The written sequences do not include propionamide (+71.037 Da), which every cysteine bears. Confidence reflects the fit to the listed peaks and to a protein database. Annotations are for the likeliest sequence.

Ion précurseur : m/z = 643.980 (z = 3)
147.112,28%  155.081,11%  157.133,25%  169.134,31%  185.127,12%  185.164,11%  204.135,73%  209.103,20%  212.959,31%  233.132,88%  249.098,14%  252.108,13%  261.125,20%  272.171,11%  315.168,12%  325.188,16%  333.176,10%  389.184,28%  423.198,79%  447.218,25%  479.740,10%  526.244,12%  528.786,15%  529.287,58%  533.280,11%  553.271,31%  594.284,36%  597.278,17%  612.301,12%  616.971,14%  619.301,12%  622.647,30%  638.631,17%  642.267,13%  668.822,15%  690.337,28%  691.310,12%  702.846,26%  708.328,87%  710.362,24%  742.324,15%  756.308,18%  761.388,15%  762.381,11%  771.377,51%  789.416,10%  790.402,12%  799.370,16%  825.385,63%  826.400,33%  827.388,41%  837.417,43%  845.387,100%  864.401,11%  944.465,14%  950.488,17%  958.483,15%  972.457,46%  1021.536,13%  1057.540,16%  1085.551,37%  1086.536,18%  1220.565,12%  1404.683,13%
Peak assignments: 147.11 (y1 +K); 204.14 (y2 +G); 333.18 (y3 +E); 447.22 (y4 +N); 594.28 (y5 +F); 708.33 (y6 +N); 845.39 (y7 +H); 423.20 (y7^2); 479.74 (y8^2 +I); 553.27 (y9^2 +F); 1220.57 (y10 +D); 1404.68 (y12 +AL); 702.85 (y12^2); 771.38 (y13^2 +H); 261.13 (b2 +M(ox)I); 389.18 (b3 +Q); 526.24 (b4 +H); 597.28 (b5 +A); 710.36 (b6 +L); 825.39 (b7 +D); 972.46 (b8 +F); 1085.55 (b9 +I); 668.82 (b11^2 +HN); 315.17 (y3-H2O); 826.40 (y14-H2O^2); 325.19 (b3-CH4SO); 533.28 (b5-CH4SO); 761.39 (b7-CH4SO); 1021.54 (b9-CH4SO); 233.13 (a2); 944.47 (a8); 1057.54 (a9); 622.65 (p-CH4SO^3); 157.13 (int(AL-CO)); 185.13 (int(AL)); 209.10 (int(HA)); 252.11 (int(HN))
Leading candidate: M(ox)IQHALDFIHNFNEGK (confidence 0.99)
Mods: oxidation on M1; Elemental formula: C86H128N24O25S; Calculated monoisotopic mass: 1928.9203 Da; Explained intensity: 69%; Cleavages seen: 14 of 15; Protein: Aspartoacylase (ASPA, P46446); Protein positions: 198-213; Organism: Bos taurus; Neutral mass: 1928.918 Da; Residues whose order the peaks leave open: M1-I2

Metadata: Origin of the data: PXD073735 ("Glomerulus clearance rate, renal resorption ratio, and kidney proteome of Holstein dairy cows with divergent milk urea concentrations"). In terms of species, the sample is from Bos taurus. The sample: strain: German Holstein; material: kidney cortex and medulla; medium: total mixed ration, 15% crude protein. Proteins were cut into peptides with trypsin. Spectra from Q Exactive HF.